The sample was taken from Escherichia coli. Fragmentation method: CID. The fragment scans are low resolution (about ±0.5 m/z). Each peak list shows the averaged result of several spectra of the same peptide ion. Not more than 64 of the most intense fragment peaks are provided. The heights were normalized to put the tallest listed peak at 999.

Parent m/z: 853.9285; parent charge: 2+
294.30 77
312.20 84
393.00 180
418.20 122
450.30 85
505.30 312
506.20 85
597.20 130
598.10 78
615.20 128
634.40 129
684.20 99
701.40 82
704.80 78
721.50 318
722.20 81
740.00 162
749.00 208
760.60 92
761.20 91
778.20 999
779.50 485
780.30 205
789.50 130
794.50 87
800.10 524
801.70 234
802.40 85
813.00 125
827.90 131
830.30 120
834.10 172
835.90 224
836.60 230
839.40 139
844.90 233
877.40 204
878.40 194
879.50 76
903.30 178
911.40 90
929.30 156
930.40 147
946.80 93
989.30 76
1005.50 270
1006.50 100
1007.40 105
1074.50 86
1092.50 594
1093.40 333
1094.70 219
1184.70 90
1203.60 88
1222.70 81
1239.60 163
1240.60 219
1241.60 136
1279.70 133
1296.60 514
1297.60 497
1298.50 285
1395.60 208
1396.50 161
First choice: PLTVGFSQVGSESGWR - very high
Calculated monoisotopic mass: 1705.8424 Da | Explained intensity: 51% | Protein match: Galactofuranose-binding protein YtfQ (ytfQ, P39325) | Position in protein: 23-38
Matched peaks:
m/z 418.20: y3
m/z 505.30: y4
m/z 634.40: y5
m/z 721.50: y6
m/z 778.20: y7
m/z 877.40: y8
m/z 1005.50: y9
m/z 1092.50: y10
m/z 1239.60: y11
m/z 1296.60: y12
m/z 1395.60: y13
m/z 749.00: y14²⁺
m/z 312.20: b3
m/z 615.20: b6
m/z 830.30: b8
m/z 1074.50: y10-H2O
m/z 294.30: b3-H2O
m/z 450.30: b5-H2O
m/z 911.40: b9-H2O
m/z 802.40: a8
m/z 844.90: p-H2O²⁺
m/z 506.20: y4 iso1
m/z 1006.50: y9 iso1
m/z 1093.40: y10 iso1
m/z 1297.60: y12 iso1
m/z 1396.50: y13 iso1